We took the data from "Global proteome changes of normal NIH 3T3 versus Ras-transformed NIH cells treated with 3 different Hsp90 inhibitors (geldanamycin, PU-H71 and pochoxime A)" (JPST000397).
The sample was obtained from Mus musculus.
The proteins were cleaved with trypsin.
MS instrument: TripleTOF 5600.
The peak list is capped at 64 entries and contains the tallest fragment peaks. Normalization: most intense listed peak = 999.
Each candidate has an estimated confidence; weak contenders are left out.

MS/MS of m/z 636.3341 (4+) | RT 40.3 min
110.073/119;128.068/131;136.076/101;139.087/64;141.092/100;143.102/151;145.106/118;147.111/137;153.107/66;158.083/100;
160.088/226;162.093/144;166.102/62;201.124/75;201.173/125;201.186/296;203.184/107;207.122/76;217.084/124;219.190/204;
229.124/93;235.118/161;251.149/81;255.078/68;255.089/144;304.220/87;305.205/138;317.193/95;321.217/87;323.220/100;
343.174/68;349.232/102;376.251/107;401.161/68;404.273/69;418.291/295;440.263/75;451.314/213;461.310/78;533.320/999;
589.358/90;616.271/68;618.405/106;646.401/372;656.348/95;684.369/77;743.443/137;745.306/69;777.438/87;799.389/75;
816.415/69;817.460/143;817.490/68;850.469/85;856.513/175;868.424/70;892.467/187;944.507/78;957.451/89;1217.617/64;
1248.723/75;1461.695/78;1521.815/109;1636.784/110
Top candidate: [iTRAQ8plex]-LDLMDEGTDARDVLENK[iTRAQ8plex], probability 0.99
Elemental formula: C93[13C]14H180N28[15N]2O38S
Monoisotopic mass: 2541.3206 Da
Precursor mass error: -5.2 ppm
Intensity explained: 32%
Backbone bonds with an ion: 10 of 16
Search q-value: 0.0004
Observed mass: 2541.307 Da
Interpreted peaks:
mz,ion
451.314,y1
1248.723,y8
1521.815,y11
418.291,b1
533.320,b2
646.401,b3
777.438,b4
892.467,b5
1636.784,b12
868.424,b13 2+
618.405,a3